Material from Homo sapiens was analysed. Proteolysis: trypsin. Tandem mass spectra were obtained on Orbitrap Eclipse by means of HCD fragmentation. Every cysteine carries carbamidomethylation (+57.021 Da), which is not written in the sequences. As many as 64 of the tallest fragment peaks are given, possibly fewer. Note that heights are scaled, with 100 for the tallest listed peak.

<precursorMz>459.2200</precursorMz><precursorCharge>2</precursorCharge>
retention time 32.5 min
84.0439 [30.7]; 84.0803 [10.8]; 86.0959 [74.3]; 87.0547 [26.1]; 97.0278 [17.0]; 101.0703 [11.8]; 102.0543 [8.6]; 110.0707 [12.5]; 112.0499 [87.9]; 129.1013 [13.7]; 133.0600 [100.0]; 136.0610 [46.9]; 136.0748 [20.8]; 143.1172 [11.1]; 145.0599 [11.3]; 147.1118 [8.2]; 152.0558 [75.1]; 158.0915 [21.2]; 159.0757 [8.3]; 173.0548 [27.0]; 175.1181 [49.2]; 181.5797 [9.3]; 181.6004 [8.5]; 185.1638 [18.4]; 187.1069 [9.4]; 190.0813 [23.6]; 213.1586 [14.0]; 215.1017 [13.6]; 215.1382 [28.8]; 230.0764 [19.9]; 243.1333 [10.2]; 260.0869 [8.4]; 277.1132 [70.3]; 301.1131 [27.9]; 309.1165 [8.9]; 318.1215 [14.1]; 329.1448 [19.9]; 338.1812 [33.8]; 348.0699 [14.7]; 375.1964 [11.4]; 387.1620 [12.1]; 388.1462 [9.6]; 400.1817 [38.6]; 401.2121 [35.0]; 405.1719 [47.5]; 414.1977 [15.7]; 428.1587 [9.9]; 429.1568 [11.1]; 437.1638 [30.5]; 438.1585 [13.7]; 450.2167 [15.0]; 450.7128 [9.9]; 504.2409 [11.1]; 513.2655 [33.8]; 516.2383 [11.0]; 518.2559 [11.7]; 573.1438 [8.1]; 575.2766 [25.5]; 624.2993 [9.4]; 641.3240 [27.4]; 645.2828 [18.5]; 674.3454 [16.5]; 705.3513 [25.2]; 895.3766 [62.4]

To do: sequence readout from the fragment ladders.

The neutral mass calculated from the precursor m/z 459.2200 and charge 2+ is 916.425 Da.

Reading from the C-terminal end, the y series starts at water plus a proton (19.018):
y1 133.0600: +114.0422 = N
y2 190.0813: +57.0213 = G
y3 277.1132: +87.0319 = S
y4 405.1719: +128.0587 = Q
y5 518.2559: +113.0840 = L/I
Subtracting the last y ion from MH+: 399.18 = an unresolved gap

Take a proton (1.007) as the start and read the b series from the N-terminus:
b2 215.1017: +214.0944 = possibly D + V (order not shown)
b3 329.1448: +114.0431 = N
b4 400.1817: +71.0369 = A
b5 513.2655: +113.0838 = L/I
b6 641.3240: +128.0585 = Q
From the end of the b ladder to the whole peptide (MH+, less water): 258.10 = tentatively E + E

Reading, N- to C-terminus: <gap 214.0944>NALQSGN (unresolved stretches are given as masses). Each L may be isoleucine.

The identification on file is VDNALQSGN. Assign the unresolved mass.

VD accounts for the 214.0944 gap (calc. 214.095).
Its calculated mass is 916.425 Da, and the precursor gives 916.425.

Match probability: 99%
Peaks accounted for:
m/z 84.04: immonium Q-NH3
m/z 86.10: immonium L/I
m/z 87.05: immonium N
m/z 101.07: immonium Q
m/z 133.06: y1
m/z 173.05: y2-NH3
m/z 187.11: a2
m/z 190.08: y2
m/z 215.10: b2
m/z 260.09: y3-NH3
m/z 277.11: y3
m/z 301.11: DNA internal
m/z 329.14: b3
m/z 387.16: y4-H2O
m/z 388.15: y4-NH3
m/z 400.18: b4
m/z 405.17: y4
m/z 414.20: DNAL internal
m/z 450.22: precursor-H2O 2+
m/z 513.27: b5
m/z 518.26: y5
m/z 624.30: b6-NH3
m/z 641.32: b6